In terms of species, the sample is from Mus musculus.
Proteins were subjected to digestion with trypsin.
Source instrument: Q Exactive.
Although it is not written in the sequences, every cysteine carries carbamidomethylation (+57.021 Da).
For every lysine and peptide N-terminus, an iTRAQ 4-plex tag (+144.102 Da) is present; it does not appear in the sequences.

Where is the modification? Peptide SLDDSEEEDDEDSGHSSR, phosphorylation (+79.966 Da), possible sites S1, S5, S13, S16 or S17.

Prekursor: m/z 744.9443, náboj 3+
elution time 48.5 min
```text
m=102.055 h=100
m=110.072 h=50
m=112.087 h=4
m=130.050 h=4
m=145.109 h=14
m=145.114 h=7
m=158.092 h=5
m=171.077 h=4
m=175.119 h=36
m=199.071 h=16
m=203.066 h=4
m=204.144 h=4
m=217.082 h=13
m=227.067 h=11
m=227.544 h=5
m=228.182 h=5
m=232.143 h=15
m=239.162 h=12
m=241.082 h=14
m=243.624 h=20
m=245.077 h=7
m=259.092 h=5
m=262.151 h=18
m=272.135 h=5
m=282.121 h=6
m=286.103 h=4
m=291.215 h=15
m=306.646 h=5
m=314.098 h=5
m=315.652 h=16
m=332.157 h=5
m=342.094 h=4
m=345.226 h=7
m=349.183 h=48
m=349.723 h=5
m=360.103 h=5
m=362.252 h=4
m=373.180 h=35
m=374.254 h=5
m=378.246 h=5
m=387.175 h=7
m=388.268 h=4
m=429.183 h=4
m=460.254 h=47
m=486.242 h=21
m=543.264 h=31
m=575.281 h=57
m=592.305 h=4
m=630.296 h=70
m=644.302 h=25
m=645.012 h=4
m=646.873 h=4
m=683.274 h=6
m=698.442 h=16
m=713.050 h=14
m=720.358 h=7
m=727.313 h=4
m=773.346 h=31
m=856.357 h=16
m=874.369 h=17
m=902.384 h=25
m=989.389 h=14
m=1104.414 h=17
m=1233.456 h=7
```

Site = S5; peptide = SLDDS(+79.97)EEEDDEDSGHSSR. The evidence from b1 at 232.143, b3 at 460.254 and b4 at 575.281 fits S5 and not S1. The ions y6 at 630.296, y8 at 874.369 and y10 at 1104.414 fit S5 and not S13. What is seen for y3 at 349.183, y5 at 543.264 and y6 at 630.296 fits S5 and does not fit S16.

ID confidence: 0.99
Ions assigned: [(175.119, "y1"), (262.151, "y2"), (349.183, "y3"), (486.242, "y4"), (243.624, "y4^2"), (543.264, "y5"), (272.135, "y5^2"), (630.296, "y6"), (315.652, "y6^2"), (874.369, "y8"), (989.389, "y9"), (1104.414, "y10"), (1233.456, "y11"), (232.143, "b1"), (345.226, "b2"), (460.254, "b3"), (575.281, "b4"), (158.092, "y1-NH3"), (332.157, "y3-NH3"), (306.646, "y6-H2O^2"), (727.313, "y7-H2O"), (856.357, "y8-H2O"), (644.302, "b5-H3PO4"), (773.346, "b6-H3PO4"), (902.384, "b7-H3PO4"), (204.144, "a1"), (203.066, "internal DS"), (217.082, "internal ED-CO"), (227.067, "internal ED-H2O"), (241.082, "internal EE-H2O"), (245.077, "internal ED"), (259.092, "internal EE"), (282.121, "internal SGH"), (342.094, "internal EDD-H2O"), (360.103, "internal EDD"), (102.055, "immonium E"), (110.072, "immonium H"), (112.087, "immonium R-NH3"), (145.109, "cleaved tag")]